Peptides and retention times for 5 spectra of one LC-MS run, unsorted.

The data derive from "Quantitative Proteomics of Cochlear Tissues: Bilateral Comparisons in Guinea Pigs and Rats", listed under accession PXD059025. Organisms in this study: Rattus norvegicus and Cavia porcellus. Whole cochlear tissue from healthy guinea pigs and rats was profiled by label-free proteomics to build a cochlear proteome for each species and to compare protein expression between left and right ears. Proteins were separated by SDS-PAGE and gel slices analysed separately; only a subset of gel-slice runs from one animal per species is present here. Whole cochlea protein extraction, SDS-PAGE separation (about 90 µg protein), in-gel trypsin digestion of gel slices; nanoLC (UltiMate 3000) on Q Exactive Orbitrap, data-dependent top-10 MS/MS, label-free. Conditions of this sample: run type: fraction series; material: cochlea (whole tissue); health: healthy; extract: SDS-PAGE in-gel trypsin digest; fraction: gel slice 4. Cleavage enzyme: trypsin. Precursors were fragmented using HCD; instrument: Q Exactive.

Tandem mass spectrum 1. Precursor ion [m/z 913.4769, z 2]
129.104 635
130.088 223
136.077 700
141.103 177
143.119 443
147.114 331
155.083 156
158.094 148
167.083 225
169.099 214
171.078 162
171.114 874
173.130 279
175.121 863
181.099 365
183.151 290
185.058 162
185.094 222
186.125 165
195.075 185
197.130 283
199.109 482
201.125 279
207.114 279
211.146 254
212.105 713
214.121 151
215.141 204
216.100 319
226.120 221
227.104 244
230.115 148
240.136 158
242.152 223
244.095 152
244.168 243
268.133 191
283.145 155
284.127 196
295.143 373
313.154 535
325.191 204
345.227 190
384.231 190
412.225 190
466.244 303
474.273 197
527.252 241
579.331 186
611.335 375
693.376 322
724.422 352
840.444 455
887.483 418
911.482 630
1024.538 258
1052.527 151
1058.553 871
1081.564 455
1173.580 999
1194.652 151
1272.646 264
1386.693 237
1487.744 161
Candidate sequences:
1. GLAPTNVDFAFNLYQR (0.99)
Peak identities: 1173.580 is y9+ | 171.114 is b2+ | 1058.553 is y8+ | 175.121 is y1+ | 136.077 is imm Y | 911.482 is y7+ | 313.154 is PTN internal | 840.444 is y6+ | 143.119 is a2+ | 295.143 is PTN-H2O internal | 693.376 is y5+ | 466.244 is y3+ | 1272.646 is y10+ | 527.252 is PTNVD internal | 1386.693 is y11+ | 242.152 is b3+ | 412.225 is PTNV internal | 579.331 is y4+ | 1487.744 is y12+ | 158.094 is y1-NH3+
Retention time: 39.0 min

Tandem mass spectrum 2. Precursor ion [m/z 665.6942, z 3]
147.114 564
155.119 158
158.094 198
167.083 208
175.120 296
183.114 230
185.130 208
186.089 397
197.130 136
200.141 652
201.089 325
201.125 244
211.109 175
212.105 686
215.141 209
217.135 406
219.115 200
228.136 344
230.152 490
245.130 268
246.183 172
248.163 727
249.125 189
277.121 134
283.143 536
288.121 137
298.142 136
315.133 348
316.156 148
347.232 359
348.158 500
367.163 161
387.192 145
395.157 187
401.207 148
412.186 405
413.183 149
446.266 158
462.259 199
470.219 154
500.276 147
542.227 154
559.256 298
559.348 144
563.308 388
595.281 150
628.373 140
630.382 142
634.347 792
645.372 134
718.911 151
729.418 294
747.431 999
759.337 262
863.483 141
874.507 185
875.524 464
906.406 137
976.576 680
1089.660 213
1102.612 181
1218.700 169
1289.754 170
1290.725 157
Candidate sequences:
1. FPNAEFAEITKLATDVTK (0.99)
Peak identities: 747.431 is y7+ | 634.347 is y6+ | 248.163 is y2+ | 212.105 is PN internal | 976.576 is y9+ | 147.114 is y1+ | 283.143 is PNA internal | 348.158 is AEF internal | 230.152 is y2-H2O+ | 875.524 is y8+ | 217.135 is a2+ | 412.186 is PNAE internal | 186.089 is NA internal | 563.308 is y5+ | 347.232 is y3+ | 315.133 is NAE internal | 201.089 is AE internal | 559.256 is b5+ | 729.418 is y7-H2O+ | 245.130 is b2+ | 201.125 is VT internal | 183.114 is VT-H2O internal | 1089.660 is y10+ | 215.141 is IT internal | 185.130 is LA internal | 219.115 is FA internal | 462.259 is y4+ | 158.094 is NA-CO internal | 249.125 is EF-CO internal | 1218.700 is y11+ | 542.227 is b5-NH3+ | 718.911 is y13++ | 413.183 is b4-NH3+ | 316.156 is TDV internal | 401.207 is LATD internal | 387.192 is ATDV internal | 906.406 is b8+ | 288.121 is ATD internal | 197.130 is IT-H2O internal | 298.142 is TDV-H2O internal | 277.121 is EF internal | 645.372 is y12++
Retention time: 42.1 min

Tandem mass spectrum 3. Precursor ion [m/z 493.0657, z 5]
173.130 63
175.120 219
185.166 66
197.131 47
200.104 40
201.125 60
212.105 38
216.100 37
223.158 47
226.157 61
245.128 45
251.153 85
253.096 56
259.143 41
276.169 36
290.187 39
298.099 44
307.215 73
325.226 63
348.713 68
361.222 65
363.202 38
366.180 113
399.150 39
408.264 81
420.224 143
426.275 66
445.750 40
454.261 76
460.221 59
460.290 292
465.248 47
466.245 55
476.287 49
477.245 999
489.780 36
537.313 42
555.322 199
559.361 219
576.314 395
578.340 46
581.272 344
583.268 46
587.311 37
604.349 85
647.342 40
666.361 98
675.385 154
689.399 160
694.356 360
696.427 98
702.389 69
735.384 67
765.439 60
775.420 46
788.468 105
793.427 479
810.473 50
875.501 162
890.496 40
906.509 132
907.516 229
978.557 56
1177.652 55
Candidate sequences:
1. KPVTEFATC[Carbamidomethyl]HLAQAPNHVVVSR (0.99)
Peak identities: 460.290 is y4+ | 907.516 is y8+ | 559.361 is y5+ | 175.120 is y1+ | 555.322 is b5+ | 696.427 is y6+ | 408.264 is b4-H2O+ | 454.261 is y8++ | 307.215 is b3-H2O+ | 702.389 is b6+ | 348.713 is y6++ | 426.275 is b4+ | 361.222 is y3+ | 325.226 is b3+ | 226.157 is b2+ | 978.557 is y9+ | 1177.652 is y11+ | 810.473 is y7+ | 245.128 is y2-NH3+ | 537.313 is b5-H2O+ | 890.496 is y8-NH3+ | 445.750 is y8-NH3++ | 399.150 is TC[Carbamidomethyl]H internal | 587.311 is y16+++ | 489.780 is y9++
Retention time: 26.6 min

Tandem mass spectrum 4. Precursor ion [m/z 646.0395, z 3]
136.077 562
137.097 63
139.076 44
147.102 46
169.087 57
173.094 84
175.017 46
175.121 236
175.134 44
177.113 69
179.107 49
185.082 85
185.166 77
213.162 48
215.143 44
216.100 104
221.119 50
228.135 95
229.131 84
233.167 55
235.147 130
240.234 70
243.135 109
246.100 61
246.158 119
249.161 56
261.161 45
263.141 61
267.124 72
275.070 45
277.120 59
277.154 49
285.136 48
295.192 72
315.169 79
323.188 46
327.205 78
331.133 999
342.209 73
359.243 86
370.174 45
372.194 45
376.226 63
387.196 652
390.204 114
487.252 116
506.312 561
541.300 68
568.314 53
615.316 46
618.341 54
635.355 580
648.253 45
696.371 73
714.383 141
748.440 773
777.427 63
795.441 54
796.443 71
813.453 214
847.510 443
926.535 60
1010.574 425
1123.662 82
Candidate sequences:
1. ATSQVVAGVIYVIEFIAR (0.99)
Peak identities: 748.440 is y6+ | 635.355 is y5+ | 136.077 is imm Y | 506.312 is y4+ | 847.510 is y7+ | 1010.574 is y8+ | 175.121 is y1+ | 813.453 is b9+ | 714.383 is b8+ | 235.147 is YV-CO internal | 246.158 is y2+ | 487.252 is b5+ | 390.204 is IEF internal | 243.135 is IE internal | 216.100 is SQ internal | 228.135 is QV internal | 359.243 is y3+ | 173.094 is b2+ | 229.131 is y2-NH3+ | 1123.662 is y9+ | 315.169 is SQV internal | 327.205 is QVV internal | 185.166 is VI-CO internal | 696.371 is b8-H2O+ | 376.226 is VIY internal | 263.141 is YV internal | 926.535 is b10+ | 277.120 is EF internal | 233.167 is FI-CO internal | 795.441 is b9-H2O+ | 568.314 is b6-H2O+ | 213.162 is VI internal | 261.161 is FI internal | 370.174 is b4-H2O+ | 372.194 is IEF-H2O internal | 215.143 is IE-CO internal
Retention time: 62.5 min

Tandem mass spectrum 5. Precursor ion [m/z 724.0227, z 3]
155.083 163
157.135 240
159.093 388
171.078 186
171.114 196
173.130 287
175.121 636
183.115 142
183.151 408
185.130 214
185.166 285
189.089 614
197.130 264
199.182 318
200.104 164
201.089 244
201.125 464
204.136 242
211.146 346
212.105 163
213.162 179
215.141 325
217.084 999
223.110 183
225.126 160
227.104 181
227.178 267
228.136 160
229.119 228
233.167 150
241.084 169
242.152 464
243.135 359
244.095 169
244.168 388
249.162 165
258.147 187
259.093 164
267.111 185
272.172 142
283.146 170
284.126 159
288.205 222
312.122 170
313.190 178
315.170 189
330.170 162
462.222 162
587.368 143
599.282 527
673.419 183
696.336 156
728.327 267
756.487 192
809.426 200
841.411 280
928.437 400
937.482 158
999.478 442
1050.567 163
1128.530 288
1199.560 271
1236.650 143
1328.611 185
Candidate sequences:
1. SELQAALEEAEASLEHEEGK (0.99)
Peak identities: 217.084 is b2+ | 189.089 is a2+ | 599.282 is y5+ | 999.478 is y9+ | 928.437 is y8+ | 1128.530 is y10+ | 841.411 is y7+ | 1199.560 is y11+ | 728.327 is y6+ | 204.136 is y2+ | 315.170 is y3-H2O+ | 1328.611 is y12+ | 313.190 is LQA internal | 330.170 is b3+ | 462.222 is y4+
Retention time: 41.9 min